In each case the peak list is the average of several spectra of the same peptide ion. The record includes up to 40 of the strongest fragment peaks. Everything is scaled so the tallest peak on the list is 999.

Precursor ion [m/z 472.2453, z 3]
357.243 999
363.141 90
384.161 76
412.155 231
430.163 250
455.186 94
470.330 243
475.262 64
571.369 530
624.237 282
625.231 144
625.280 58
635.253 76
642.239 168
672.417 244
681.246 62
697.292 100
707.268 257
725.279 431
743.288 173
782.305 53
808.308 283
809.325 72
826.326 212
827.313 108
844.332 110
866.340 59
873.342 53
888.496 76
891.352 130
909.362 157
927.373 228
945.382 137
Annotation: 357.243 [y3], 470.330 [y4], 571.369 [y5], 672.417 [y6], 888.496 [y8], 430.163 [b3], 642.239 [b5], 743.288 [b6], 844.332 [b7], 945.382 [b8], 412.155 [b3-H2O], 624.237 [b5-H2O], 725.279 [b6-H2O], 363.141 [b6-H2O++], 826.326 [b7-H2O], 927.373 [b8-H2O], 625.231 [b5-H2O isotope]
What it could be:
#1 EYHPDTTTLPLK - 99%
Modifications: none
Formula: C64H99N15O21
Monoisotopic mass: 1413.7140 Da
Explained intensity: 73%
Backbone bonds with an ion: 7 of 11

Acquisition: Derived from Zea mays. Fragmentation technique: CID.